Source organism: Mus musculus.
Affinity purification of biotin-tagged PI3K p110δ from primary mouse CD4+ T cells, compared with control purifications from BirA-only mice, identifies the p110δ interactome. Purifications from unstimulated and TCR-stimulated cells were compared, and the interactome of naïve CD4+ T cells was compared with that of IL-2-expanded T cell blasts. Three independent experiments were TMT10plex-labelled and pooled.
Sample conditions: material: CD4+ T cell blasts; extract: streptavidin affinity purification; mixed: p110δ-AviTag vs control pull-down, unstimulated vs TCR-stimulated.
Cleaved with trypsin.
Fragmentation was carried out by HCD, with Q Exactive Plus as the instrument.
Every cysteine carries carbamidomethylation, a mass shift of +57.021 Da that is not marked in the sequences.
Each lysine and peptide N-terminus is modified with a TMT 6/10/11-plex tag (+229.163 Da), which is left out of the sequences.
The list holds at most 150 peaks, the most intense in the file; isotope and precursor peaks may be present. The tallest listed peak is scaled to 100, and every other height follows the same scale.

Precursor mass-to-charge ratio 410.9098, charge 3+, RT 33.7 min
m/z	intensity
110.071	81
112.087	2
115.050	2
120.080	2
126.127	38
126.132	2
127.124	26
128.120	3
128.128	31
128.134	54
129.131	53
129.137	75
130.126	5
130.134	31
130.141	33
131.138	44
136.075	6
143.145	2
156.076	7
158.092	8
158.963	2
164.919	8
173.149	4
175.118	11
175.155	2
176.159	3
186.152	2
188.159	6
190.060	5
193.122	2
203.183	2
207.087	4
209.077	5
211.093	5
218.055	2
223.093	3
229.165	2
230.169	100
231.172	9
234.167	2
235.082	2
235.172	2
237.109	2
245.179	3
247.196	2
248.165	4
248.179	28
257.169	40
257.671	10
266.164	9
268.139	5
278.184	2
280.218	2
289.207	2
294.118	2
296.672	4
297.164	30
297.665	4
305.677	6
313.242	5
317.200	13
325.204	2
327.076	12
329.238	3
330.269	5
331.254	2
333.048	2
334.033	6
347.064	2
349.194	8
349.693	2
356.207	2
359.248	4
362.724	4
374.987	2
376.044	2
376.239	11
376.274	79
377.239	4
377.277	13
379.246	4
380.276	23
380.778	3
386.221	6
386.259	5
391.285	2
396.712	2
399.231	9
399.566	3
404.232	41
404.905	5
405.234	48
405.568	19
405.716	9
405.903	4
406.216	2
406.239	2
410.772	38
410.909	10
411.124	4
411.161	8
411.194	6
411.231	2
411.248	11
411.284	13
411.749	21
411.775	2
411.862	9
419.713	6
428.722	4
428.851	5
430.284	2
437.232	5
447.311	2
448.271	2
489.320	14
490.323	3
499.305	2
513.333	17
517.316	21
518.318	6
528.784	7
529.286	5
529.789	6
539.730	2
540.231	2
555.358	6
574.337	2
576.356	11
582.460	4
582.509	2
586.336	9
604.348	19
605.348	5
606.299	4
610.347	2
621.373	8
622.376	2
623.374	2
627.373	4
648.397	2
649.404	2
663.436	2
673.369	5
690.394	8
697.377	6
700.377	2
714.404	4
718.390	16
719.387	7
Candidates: {"SLSSNKH": "40%", "SLSNSKH": "35%"}
Two adjacent residues could be the other way round.
Neutral mass: 1229.708 Da
Ion assignments (best match): imm. H (110.071), reporter ion (126.127), reporter ion (126.132), reporter ion (127.124), reporter ion (128.128), reporter ion (128.134), reporter ion (129.131), reporter ion (129.137), reporter ion (130.134), reporter ion (130.141), reporter ion (131.138), y_1 (156.076), whole tag (230.169), whole tag M+1 (231.172), y_2 2+ (257.169), y_2 2+ M+1 (257.671), a_1 (289.207), y_3-NH3 2+ (305.677), b_1 (317.200), y_4-NH3 2+ (349.194), y_4-NH3 2+ M+1 (349.693), p-H2O 3+ (404.905), p-NH3 3+ (405.234), p-NH3 3+ M+1 (405.568), p-NH3 3+ M+2 (405.903), p-NH3 3+ M+3 (406.239), p 3+ (410.909), b_2 (430.284), a_3 (489.320), a_3 M+1 (490.323), b_3-H2O (499.305), y_2 (513.333), b_3 (517.316), b_3 M+1 (518.318), a_4 (576.356), b_4-H2O (586.336), b_4 (604.348), b_4 M+1 (605.348), y_3-NH3 (610.347), y_3 (627.373), a_5 (690.394), y_4-NH3 (697.377), b_5-H2O (700.377), y_4 (714.404), b_5 (718.390), b_5 M+1 (719.387)